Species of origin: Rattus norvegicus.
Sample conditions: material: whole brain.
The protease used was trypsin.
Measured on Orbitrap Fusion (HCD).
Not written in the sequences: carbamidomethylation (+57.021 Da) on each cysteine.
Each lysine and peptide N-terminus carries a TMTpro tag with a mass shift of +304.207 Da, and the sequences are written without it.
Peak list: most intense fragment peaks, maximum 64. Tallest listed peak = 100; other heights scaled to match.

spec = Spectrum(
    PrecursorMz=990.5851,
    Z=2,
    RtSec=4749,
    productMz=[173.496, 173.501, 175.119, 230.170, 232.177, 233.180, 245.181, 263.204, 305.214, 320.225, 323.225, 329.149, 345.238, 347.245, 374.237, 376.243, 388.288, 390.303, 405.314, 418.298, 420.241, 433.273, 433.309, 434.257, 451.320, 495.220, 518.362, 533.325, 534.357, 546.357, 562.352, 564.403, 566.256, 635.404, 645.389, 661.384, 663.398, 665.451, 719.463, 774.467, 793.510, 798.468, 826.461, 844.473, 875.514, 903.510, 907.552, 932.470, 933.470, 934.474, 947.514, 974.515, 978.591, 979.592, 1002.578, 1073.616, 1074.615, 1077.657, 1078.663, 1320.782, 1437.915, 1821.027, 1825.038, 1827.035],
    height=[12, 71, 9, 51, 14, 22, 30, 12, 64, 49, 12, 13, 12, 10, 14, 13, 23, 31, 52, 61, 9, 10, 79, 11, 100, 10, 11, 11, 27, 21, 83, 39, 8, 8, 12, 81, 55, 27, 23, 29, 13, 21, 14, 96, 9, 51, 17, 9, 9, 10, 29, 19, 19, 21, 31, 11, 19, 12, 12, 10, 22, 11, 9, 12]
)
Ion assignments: whole tag = 305.214; a1 = 390.303; b1 = 418.298; y1-H2O = 433.309; y1 = 451.320; a2 = 518.362; b2 = 546.357; y2 = 564.403; b3 = 661.384; y3 = 665.451; b4 = 774.467; y4 = 793.510; a5 = 875.514; b5 = 903.510; y5 = 907.552; y6 = 978.591; y6 M+1 = 979.592; b6 = 1002.578; b7 = 1073.616; y7 = 1077.657; y7 M+1 = 1078.663
Proposed peptide: LQDLEVANQTLK
Certainty: 99%
Molecular formula: C75[13C]14H152N18[15N]4O27
Theoretical neutral mass: 1979.1548 Da
Mass error: +0.4 ppm
Explained intensity: 43%
Cleavages seen: 11 of 11
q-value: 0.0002
Residues the ladder does not order: none